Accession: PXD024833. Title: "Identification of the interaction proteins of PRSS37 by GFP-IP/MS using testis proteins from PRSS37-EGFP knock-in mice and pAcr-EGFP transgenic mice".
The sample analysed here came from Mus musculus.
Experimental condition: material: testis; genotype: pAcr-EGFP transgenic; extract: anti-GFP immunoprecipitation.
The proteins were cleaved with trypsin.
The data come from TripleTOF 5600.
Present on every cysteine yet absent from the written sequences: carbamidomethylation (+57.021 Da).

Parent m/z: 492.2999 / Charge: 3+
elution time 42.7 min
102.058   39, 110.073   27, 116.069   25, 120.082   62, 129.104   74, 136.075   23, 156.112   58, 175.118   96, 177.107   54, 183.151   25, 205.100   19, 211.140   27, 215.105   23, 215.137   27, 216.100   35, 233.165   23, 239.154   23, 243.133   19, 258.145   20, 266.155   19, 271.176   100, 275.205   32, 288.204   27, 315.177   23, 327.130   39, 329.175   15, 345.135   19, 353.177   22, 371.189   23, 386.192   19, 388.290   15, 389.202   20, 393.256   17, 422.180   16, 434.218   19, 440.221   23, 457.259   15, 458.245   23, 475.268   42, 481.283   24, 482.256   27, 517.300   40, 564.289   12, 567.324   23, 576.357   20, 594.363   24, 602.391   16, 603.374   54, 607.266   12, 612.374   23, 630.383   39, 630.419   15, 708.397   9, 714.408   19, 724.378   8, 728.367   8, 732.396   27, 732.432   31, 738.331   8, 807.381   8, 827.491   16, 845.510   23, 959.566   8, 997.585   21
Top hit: KSTLSLLESQIKK (99%)
Mods: none; Error: +0.8 ppm; Bonds covered: 6 of 12; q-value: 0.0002; Protein's organism: Mus musculus; Neutral mass: 1473.878 Da
Fragment annotation:
y5 603.374
b5 517.300
b6 630.383
y2 275.205
y6 732.432
b6-H2O 612.374
y7 845.510
y6-H2O 714.408
a6 602.391
y7-H2O 827.491
y3 388.290